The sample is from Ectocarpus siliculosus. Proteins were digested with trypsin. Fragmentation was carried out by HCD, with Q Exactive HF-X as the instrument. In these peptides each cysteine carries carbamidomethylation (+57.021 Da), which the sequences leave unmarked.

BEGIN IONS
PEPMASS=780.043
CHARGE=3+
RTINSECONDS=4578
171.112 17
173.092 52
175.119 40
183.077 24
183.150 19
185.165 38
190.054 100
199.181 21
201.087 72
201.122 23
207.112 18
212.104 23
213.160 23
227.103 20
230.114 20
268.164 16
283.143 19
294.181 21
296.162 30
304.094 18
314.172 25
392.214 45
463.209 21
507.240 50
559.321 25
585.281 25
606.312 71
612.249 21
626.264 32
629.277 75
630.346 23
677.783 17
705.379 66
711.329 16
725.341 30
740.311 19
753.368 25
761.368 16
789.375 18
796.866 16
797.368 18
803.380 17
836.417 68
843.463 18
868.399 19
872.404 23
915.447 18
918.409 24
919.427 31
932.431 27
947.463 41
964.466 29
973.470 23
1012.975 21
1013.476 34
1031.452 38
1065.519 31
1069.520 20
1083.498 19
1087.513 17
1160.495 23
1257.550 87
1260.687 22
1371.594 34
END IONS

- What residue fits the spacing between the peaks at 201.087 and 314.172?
  Gap: 113.085 | Match: leucine or isoleucine (L/I) | Residue mass: 113.084

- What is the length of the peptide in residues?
  22 residues in total.

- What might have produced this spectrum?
  EALMTTVHAM[+15.9949]TATQMVVDGTSK - 98%

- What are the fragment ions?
  - y4, 392.214
- y5, 507.240
- y6, 606.312
- y7, 705.379
- y8, 836.417
- y9, 964.466
- y10, 1065.519
- y15(2+), 796.866
- y18(2+), 947.463
- y19(2+), 1012.975
- y20(2+), 1069.520
- b2, 201.087
- b3, 314.172
- b2-H2O, 183.077
- b3-H2O, 296.162
- b10-H2O, 1083.498
- b21-H2O(2+), 1087.513
- a2, 173.092
- y15(2+)+i, 797.368
- y19(2+)+i, 1013.476